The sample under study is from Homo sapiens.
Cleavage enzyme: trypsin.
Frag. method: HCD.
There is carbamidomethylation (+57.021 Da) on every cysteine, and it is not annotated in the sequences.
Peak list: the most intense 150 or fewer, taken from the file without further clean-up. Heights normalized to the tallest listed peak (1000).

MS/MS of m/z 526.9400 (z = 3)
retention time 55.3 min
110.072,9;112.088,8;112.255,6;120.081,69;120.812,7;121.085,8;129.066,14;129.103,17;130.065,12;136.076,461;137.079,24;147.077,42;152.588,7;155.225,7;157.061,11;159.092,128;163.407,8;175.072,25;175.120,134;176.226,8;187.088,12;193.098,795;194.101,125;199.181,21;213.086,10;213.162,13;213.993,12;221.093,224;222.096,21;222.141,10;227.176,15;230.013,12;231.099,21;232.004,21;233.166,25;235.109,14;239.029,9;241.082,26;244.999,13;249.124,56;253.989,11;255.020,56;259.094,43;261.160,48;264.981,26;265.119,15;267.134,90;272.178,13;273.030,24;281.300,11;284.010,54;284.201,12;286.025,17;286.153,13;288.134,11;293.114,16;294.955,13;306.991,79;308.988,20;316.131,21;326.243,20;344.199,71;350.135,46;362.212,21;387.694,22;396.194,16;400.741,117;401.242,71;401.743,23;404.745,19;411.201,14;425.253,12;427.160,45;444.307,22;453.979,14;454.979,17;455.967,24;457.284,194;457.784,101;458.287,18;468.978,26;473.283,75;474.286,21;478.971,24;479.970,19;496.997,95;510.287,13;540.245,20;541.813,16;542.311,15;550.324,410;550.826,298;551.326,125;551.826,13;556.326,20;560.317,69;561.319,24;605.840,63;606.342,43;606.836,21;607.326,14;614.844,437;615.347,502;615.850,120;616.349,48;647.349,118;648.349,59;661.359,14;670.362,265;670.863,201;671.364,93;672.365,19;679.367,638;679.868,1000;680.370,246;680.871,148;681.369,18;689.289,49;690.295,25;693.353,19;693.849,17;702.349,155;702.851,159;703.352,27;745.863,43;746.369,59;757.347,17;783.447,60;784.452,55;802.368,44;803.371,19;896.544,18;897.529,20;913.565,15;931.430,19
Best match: GYEEWLLNEIRR picked at isotope +1
Match confidence: 50%
Observed mass: 1577.798 Da (M+1 peak)
Fragment ions:
112.088 imm(R-NH3)
136.076 imm(Y)
137.079 imm(Y)+i
159.092 imm(W)
175.120 y(1)
193.098 a(2)
194.101 a(2)+i
199.181 internal LL-CO
221.093 b(2)
222.096 b(2)+i
227.176 internal LL
231.099 internal EE-CO
241.082 internal EE-H2O
259.094 internal EE
265.119 internal YE-CO
288.134 internal EW-CO
293.114 internal YE
316.131 internal EW
344.199 y(5)²⁺
350.135 b(3)
400.741 y(6)²⁺
401.242 y(6)²⁺+i
401.743 y(6)²⁺+2i
444.307 y(3)
457.284 y(7)²⁺
457.784 y(7)²⁺+i
458.287 y(7)²⁺+2i
541.813 y(8)-NH3²⁺
542.311 y(8)-NH3²⁺+i
550.324 y(8)²⁺
550.826 y(8)²⁺+i
551.326 y(8)²⁺+2i
551.826 y(8)²⁺+3i
556.326 y(4)-NH3
605.840 y(9)-H2O²⁺
606.342 y(9)-H2O²⁺+i
614.844 y(9)²⁺
615.347 y(9)²⁺+i
615.850 y(9)²⁺+2i
616.349 y(9)²⁺+3i
670.362 y(5)-NH3
671.364 y(5)-NH3+i
672.365 y(5)-NH3+2i
679.367 y(10)²⁺
679.868 y(10)²⁺+i
680.370 y(10)²⁺+2i
680.871 y(10)²⁺+3i
693.353 b(11)-H2O²⁺
693.849 b(11)-H2O²⁺+i
702.349 b(11)²⁺
702.851 b(11)²⁺+i
703.352 b(11)²⁺+2i
783.447 y(6)-NH3
784.452 y(6)-NH3+i
913.565 y(7)